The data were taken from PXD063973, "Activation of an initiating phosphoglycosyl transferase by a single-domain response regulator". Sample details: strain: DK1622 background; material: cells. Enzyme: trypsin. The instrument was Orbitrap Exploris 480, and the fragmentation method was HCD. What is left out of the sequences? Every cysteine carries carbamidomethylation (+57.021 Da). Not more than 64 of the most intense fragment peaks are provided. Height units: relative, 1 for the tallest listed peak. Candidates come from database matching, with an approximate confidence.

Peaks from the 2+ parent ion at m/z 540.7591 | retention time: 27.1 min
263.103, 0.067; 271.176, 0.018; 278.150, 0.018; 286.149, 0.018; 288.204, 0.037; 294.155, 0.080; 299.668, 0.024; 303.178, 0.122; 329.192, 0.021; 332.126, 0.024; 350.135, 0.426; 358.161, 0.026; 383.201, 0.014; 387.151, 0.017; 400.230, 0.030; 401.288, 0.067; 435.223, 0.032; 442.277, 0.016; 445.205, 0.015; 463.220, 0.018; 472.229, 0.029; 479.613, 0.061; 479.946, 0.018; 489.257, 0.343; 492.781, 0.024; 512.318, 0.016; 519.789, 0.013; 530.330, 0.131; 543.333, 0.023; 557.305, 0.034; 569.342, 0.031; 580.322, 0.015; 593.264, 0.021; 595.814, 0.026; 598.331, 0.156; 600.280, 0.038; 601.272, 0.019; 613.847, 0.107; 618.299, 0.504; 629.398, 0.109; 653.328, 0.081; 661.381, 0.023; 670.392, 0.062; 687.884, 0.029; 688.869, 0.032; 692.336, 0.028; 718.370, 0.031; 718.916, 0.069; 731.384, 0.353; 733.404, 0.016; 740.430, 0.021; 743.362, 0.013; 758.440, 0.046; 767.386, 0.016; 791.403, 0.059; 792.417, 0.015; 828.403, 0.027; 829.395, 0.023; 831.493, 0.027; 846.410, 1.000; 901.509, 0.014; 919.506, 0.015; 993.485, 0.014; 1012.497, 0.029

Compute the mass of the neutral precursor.
1079.504 Da, i.e. (m/z − 1.00728) × 2.

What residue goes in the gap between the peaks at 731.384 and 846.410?
The peaks are 115.026 apart, matching aspartate (D) with residue mass 115.027.

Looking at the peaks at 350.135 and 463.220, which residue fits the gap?
The spacing of 113.085 matches leucine or isoleucine (L/I), whose residue mass is 113.084.

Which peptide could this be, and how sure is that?
SFDIEWGAR
Posterior probability: 0.99
Close rivals: nothing close

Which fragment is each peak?
FD internal at 263.103, y3-NH3 at 286.149, y3 at 303.178, b3-H2O at 332.126, b3 at 350.135, DIE internal at 358.161, a4 at 435.223, b4-H2O at 445.205, b4 at 463.220, y4-NH3 at 472.229, y4 at 489.257, y5-NH3 at 601.272, y5 at 618.299, y6 at 731.384, y7-H2O at 828.403, y7 at 846.410, y8 at 993.485
Another precursor seems to contribute: VGHPSDVVKVGDDVEVEILR, 4+, precursor 541.29. Ions: y2 at 288.204, b3 at 294.155, y3 at 401.288, y4 at 530.330, b6 at 593.264, y5 at 629.398, b7 at 692.336, y6 at 758.440, b8 at 791.403, b9 at 919.506